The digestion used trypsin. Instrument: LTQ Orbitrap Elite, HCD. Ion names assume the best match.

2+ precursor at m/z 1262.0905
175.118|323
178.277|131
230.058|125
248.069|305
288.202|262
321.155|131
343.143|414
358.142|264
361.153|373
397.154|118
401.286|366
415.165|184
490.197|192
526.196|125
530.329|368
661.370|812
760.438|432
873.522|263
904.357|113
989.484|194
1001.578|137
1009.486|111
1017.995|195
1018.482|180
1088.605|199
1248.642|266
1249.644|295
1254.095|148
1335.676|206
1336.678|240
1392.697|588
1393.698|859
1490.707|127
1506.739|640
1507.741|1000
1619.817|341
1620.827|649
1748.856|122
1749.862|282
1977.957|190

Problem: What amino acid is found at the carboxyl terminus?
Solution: Arginine (R)

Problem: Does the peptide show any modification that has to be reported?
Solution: Yes. Modification entry: carbamidomethylation on C1 and carbamidomethylation on C13.

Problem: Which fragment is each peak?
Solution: 175.12 is y1; 230.06 is b2-H2O; 248.07 is b2; 288.20 is y2; 343.14 is b3-H2O; 358.14 is internal PME; 361.15 is b3; 401.29 is y3; 415.17 is internal EGPM; 490.20 is b4; 530.33 is y4; 661.37 is y5; 760.44 is y6; 873.52 is y7; 904.36 is b8; 1001.58 is y8; 1088.61 is y9; 1248.64 is y10; 1249.64 is y10 13C; 1335.68 is y11; 1336.68 is y11 13C; 1392.70 is y12; 1393.70 is y12 13C; 1506.74 is y13; 1507.74 is y13 13C; 1619.82 is y14; 1620.83 is y14 13C; 1748.86 is y15

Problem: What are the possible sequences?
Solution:
- C(cam)SLEGPMELNGSC(cam)SQLVMELLR	high

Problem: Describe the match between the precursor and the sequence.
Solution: Taking 1262.0891 as the calculated m/z, the error equals +1.1 ppm.

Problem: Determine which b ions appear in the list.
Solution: b2, b3, b4 and b8.

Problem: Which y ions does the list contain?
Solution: y1, y2, y3, y4, y5, y6, y7, y8, y9, y10, y11, y12, y13, y14 and y15.